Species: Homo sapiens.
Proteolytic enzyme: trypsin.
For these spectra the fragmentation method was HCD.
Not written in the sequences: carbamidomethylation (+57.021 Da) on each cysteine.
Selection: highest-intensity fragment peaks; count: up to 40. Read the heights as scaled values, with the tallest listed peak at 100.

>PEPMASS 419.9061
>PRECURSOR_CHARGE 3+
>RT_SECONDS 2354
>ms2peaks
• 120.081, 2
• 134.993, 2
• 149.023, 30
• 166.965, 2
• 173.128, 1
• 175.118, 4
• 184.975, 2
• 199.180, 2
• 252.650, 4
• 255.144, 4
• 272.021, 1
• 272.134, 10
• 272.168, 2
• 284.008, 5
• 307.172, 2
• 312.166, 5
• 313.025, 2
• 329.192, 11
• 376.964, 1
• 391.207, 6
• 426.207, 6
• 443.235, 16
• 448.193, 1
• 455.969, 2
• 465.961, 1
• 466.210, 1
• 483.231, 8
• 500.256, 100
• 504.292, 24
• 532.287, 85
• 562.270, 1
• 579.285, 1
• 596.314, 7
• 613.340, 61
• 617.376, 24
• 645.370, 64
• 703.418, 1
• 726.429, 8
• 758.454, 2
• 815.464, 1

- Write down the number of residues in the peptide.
  Peptide length = 11 residues.

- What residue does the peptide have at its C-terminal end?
  Arginine, symbol R.

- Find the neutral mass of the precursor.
  1256.696 Da [(m/z − 1.00728) × 3].

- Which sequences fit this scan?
  RDFIILGNGPR - firm

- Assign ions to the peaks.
  120.08 (Imm-F), 175.12 (y1), 255.14 (y2-NH3), 272.13 (b2), 272.17 (y2), 307.17 (y6++), 312.17 (y3-NH3), 329.19 (y3), 391.21 (a3), 426.21 (y4-NH3), 443.24 (y4), 483.23 (y5-NH3), 500.26 (y5), 504.29 (a4), 532.29 (b4), 596.31 (y6-NH3), 613.34 (y6), 617.38 (a5), 645.37 (b5), 726.43 (y7), 758.45 (b6)

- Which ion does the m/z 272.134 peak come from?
  mz=272.134; ion=b2; description=the first 2 residues (RD), charge 1+

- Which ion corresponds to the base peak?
  Identity of m/z 500.256: y5 - the last 5 residues (GNGPR), charge 1+.

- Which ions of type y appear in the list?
  y1, y2, y3, y4, y5, y6 and y7.

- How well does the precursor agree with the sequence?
  Referenced to the computed m/z of 419.9069, the error is -2.0 ppm.